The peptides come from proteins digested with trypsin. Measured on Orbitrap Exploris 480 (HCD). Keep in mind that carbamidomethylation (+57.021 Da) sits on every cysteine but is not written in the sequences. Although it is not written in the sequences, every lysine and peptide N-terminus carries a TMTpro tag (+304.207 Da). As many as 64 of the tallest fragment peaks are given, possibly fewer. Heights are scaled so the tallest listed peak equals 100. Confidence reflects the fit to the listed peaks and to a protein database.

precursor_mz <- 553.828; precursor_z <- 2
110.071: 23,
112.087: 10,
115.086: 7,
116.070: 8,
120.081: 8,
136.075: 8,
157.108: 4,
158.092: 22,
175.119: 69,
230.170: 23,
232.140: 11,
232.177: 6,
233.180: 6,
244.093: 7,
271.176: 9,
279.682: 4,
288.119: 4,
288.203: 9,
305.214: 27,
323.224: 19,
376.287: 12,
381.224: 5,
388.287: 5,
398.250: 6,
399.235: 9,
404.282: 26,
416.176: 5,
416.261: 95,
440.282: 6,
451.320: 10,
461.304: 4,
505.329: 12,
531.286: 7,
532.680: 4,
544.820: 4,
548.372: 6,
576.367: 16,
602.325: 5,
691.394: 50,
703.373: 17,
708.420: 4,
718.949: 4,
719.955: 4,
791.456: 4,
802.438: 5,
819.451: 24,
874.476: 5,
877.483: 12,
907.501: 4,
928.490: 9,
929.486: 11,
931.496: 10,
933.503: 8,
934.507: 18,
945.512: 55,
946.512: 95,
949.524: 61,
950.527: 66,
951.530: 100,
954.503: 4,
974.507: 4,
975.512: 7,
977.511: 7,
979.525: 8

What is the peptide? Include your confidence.
1. VTADQLR | 0.99

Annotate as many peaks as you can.
y1	175.119
y2	288.203
y3	416.261
y4	531.286
y5	602.325
y6	703.373
b1	404.282
b2	505.329
b3	576.367
b4	691.394
b5	819.451
y1-H2O	157.108
y1-NH3	158.092
y2-NH3	271.176
y3-H2O	398.250
y3-NH3	399.235
a1	376.287
a3	548.372
a5	791.456
precursor-H2O++	544.820
internal TAD	288.119
internal TADQ	416.176
imm R-NH3	112.087
intact tag	305.214

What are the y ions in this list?
y1, y2, y3, y4, y5 and y6.